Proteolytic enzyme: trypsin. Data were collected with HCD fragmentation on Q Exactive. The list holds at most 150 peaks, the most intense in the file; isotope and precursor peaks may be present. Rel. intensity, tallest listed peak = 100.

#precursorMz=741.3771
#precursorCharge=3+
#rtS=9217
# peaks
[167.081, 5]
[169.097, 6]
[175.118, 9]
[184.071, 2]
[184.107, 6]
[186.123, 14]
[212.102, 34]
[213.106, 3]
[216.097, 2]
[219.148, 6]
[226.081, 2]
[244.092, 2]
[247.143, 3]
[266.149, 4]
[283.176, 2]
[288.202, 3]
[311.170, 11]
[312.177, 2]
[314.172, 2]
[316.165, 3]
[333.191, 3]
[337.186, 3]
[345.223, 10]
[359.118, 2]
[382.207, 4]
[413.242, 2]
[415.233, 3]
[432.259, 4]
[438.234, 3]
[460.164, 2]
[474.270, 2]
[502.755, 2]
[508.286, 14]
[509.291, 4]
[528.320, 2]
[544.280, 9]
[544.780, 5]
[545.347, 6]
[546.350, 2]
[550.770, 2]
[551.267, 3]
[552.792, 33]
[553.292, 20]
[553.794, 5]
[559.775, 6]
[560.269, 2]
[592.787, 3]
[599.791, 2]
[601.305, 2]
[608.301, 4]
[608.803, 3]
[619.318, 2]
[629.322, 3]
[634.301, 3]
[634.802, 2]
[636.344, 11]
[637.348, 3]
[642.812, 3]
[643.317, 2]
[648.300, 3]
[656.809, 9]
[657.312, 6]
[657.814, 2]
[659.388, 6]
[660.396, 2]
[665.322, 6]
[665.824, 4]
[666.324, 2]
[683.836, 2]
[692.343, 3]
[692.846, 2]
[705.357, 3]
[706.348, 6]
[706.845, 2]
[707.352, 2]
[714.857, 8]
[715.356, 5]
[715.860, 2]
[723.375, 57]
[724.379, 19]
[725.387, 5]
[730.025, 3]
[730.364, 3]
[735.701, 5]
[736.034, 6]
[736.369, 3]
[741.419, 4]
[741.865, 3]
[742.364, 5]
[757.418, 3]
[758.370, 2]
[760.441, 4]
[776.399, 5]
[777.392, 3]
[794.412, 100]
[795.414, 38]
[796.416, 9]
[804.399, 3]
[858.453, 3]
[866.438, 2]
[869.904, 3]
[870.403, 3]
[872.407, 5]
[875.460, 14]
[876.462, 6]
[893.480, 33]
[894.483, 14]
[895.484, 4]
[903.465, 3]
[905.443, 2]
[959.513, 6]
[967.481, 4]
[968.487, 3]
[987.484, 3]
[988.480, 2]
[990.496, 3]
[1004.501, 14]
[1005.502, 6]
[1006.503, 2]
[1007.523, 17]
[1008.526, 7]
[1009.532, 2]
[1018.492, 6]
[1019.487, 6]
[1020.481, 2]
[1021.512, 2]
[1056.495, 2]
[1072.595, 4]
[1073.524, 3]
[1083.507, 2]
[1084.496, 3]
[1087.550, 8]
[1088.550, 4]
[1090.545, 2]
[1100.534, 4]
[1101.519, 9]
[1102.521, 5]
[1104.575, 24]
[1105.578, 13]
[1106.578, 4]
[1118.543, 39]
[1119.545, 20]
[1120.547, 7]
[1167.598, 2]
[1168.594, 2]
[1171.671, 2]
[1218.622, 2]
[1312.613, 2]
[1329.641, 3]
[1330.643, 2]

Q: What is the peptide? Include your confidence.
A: VFK(+57.02)LNTDENPNVASQYGIR
Estimated confidence: strong, 85%
Competing matches: something else (very weak, 15%)

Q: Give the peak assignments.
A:
- 175.12: y1
- 184.11: internal NP-CO
- 212.10: internal NP
- 213.11: internal NP 13C
- 216.10: internal NT
- 219.15: a2
- 226.08: internal EN-H2O
- 244.09: internal EN
- 247.14: b2
- 288.20: y2
- 311.17: internal PNV
- 312.18: internal PNV 13C
- 333.19: internal FK(+57.02)
- 345.22: y3
- 359.12: internal DEN
- 382.21: internal PNVA
- 415.23: b3-NH3
- 432.26: b3
- 438.23: b7++
- 460.16: internal NTDE
- 502.76: b8++
- 508.29: y4
- 509.29: y4 13C
- 528.32: b4-NH3
- 544.28: y10-NH3++
- 544.78: y10-NH3++ 13C
- 545.35: b4
- 546.35: b4 13C
- 550.77: b9-H2O++
- 551.27: b9-NH3++
- 552.79: y10++
- 553.29: y10++ 13C
- 553.79: y10++ 13C2
- 559.78: b9++
- 599.79: b10-NH3++
- 601.31: y11-NH3++
- 608.30: b10++
- 608.80: b10++ 13C
- 619.32: y5-NH3
- 636.34: y5
- 637.35: y5 13C
- 656.81: b11-NH3++
- 657.31: b11-NH3++ 13C
- 657.81: b11-NH3++ 13C2
- 659.39: b5
- 660.40: b5 13C
- 665.32: b11++
- 665.82: b11++ 13C
- 666.32: b11++ 13C2
- 706.35: y6-NH3
- 707.35: y6-NH3 13C
- 714.86: b12++
- 715.36: b12++ 13C
- 715.86: b12++ 13C2
- 723.38: y6
- 724.38: y6 13C
- 725.39: y6 13C2
- 735.70: p-NH3+++
- 736.03: p-NH3+++ 13C
- 736.37: p-NH3+++ 13C2
- 776.40: y7-H2O
- 777.39: y7-NH3
- 794.41: y7
- 795.41: y7 13C
- 796.42: y7 13C2
- 875.46: b7
- 876.46: b7 13C
- 893.48: y8
- 894.48: y8 13C
- 895.48: y8 13C2
- 987.48: b8-NH3
- 988.48: b8-NH3 13C
- 990.50: y9-NH3
- 1004.50: b8
- 1005.50: b8 13C
- 1006.50: b8 13C2
- 1007.52: y9
- 1008.53: y9 13C
- 1009.53: y9 13C2
- 1087.55: y10-NH3
- 1088.55: y10-NH3 13C
- 1090.55: a9
- 1100.53: b9-H2O
- 1101.52: b9-NH3
- 1102.52: b9-NH3 13C
- 1104.58: y10
- 1105.58: y10 13C
- 1106.58: y10 13C2
- 1118.54: b9
- 1119.55: b9 13C
- 1120.55: b9 13C2
- 1218.62: y11
- 1312.61: b11-NH3
- 1329.64: b11
- 1330.64: b11 13C

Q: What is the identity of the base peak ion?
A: m/z 794.412 = y7; the last 7 residues (ASQYGIR), charge 1+.

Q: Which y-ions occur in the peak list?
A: y1, y2, y3, y4, y5, y6, y7, y8, y9, y10 and y11.

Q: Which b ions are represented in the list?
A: b2, b3, b4, b5, b7, b8, b9, b10, b11 and b12.